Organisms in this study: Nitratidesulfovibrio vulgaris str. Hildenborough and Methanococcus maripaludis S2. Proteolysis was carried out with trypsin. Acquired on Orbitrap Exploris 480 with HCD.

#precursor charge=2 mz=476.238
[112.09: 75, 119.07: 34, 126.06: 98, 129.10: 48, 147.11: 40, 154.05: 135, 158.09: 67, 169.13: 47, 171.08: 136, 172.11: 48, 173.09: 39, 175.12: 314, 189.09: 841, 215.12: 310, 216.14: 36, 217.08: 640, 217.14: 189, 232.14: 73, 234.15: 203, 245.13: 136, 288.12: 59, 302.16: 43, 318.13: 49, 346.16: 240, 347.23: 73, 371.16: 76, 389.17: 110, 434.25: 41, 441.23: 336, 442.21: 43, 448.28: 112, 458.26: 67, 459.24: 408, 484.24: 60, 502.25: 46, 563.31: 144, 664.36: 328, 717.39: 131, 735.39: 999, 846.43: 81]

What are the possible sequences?
SEATDTISK (confident, 99%)

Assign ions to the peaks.
735.39 [y7], 189.09 [a2], 217.08 [b2], 664.36 [y6], 234.15 [y2], 563.31 [y5], 717.39 [y7-H2O], 448.28 [y4], 389.17 [b4], 846.43 [y8-H2O], 371.16 [b4-H2O], 347.23 [y3], 288.12 [b3], 318.13 [internal TDT], 129.10 [y1-H2O], 147.11 [y1], 173.09 [internal AT], 216.14 [y2-H2O]

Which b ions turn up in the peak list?
b2, b3 and b4.

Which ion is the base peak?
It is y7 at m/z 735.39: the last 7 residues (ATDTISK), charge 1+.

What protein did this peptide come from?
ATP-dependent Clp protease proteolytic subunit (clpP, Q72CE8, Nitratidesulfovibrio vulgaris), residues 193 to 201.